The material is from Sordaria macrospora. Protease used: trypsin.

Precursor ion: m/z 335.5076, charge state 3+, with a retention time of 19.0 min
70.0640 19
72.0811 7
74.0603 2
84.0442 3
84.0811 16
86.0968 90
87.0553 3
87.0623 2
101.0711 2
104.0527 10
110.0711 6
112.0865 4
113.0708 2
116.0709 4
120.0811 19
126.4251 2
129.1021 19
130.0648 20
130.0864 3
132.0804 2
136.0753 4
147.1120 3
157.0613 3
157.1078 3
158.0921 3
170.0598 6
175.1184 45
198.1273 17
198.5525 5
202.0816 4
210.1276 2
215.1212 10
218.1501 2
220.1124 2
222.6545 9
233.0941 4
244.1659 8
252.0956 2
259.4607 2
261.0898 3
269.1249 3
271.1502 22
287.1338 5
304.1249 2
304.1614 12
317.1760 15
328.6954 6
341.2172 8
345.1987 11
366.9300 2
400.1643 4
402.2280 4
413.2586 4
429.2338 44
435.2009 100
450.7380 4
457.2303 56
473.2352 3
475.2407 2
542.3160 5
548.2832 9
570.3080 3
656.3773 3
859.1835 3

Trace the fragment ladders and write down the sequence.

The 3+ precursor ion, m/z 335.5076, has neutral mass 1003.501 Da.

With water plus a proton (19.018) as the starting point, the y ladder from the C-terminus reads:
y1 175.1184: +156.1006 = R
y2 304.1614: +129.0430 = E
y3 435.2009: +131.0395 = M
y4 548.2832: +113.0823 = L/I
From: last y ion; to: whole peptide (MH+); difference: 456.23 = a gap (residues unknown)

Beginning at a proton (1.007), read the b ions from the N-terminus:
b2 271.1502: +270.1429 = a gap consistent with N + R
b3 457.2303: +186.0801 = W
b4 570.3080: +113.0777 = L/I
Gap from the last b ion to MH+ - H2O: 416.19 = a gap (residues unknown)

Combined: [270.1429]WLMER. These steps give only the mass of each gap. Mass does not tell L from I, so L stands for either.

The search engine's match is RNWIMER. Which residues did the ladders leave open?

270.1429 Da is RN, whose residues add up to 270.144.
The whole peptide comes to 1003.502 Da, against 1003.501 measured.

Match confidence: 99%
Peaks accounted for: y1 +R (175.1184) | y2 +E (304.1614) | y3 +M (435.2009) | y4 +I (548.2832) | b2 +RN (271.1502) | b3 +W (457.2303) | b4 +I (570.3080) | y1-H2O (157.1078) | y1-NH3 (158.0921) | y2-NH3 (287.1338) | b3-H2O²⁺ (220.1124) | a3 (429.2338) | a4 (542.3160) | int(ME-CO) (233.0941) | int(ME) (261.0898) | Imm-E-H2O (84.0442) | Imm-L/I (86.0968) | Imm-N (87.0553) | Imm-M (104.0527) | Imm-R-NH3 (112.0865)